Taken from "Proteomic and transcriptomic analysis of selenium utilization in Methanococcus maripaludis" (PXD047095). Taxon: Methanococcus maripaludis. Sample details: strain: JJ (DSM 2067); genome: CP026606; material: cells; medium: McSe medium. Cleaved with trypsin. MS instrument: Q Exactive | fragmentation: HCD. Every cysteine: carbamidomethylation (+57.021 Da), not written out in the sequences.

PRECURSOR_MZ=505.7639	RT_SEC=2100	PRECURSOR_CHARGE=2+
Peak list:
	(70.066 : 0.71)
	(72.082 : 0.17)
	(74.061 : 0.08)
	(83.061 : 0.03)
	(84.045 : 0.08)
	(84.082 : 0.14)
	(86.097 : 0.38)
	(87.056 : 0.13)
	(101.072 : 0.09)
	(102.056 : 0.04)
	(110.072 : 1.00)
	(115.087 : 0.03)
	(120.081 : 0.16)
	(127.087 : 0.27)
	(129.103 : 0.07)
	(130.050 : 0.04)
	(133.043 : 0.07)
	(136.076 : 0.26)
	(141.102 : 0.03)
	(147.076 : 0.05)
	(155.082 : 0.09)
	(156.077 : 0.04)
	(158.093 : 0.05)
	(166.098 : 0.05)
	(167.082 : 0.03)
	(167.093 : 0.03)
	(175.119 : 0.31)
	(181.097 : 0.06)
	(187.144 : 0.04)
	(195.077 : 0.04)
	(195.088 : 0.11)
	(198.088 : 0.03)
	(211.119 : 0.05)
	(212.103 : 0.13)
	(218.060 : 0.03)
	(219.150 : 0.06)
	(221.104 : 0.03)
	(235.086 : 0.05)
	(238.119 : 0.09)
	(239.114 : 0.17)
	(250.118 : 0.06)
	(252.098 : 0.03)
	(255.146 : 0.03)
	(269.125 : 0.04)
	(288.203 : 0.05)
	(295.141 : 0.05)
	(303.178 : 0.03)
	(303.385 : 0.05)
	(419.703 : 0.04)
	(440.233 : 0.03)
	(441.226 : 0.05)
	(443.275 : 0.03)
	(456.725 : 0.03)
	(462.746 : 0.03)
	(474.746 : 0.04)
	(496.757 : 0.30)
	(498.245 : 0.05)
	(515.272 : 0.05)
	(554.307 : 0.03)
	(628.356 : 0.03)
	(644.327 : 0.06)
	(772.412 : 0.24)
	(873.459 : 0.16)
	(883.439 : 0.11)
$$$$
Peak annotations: y1 175.119; y4 515.272; y5 628.356; y7 772.412; y8 873.459; b2 239.114; y1-NH3 158.093; y3-NH3 441.226; y4-NH3 498.245; b2-H2O 221.104; a2 211.119; prec-H2O++ 496.757; int(GP-CO) 127.087; int(GP) 155.082; imm P 70.066; imm T 74.061; imm L/I 86.097; imm H 110.072
Leading candidate: HTGSIGPWR [0.99]
Elemental formula: C45H67N15O12 | Matched intensity: 58% | Bonds covered: 5 of 8 | Protein: Large ribosomal subunit protein uL3 (rpl3, Q6LX10) | Residues the ladder does not order: G3-S4, G6-W8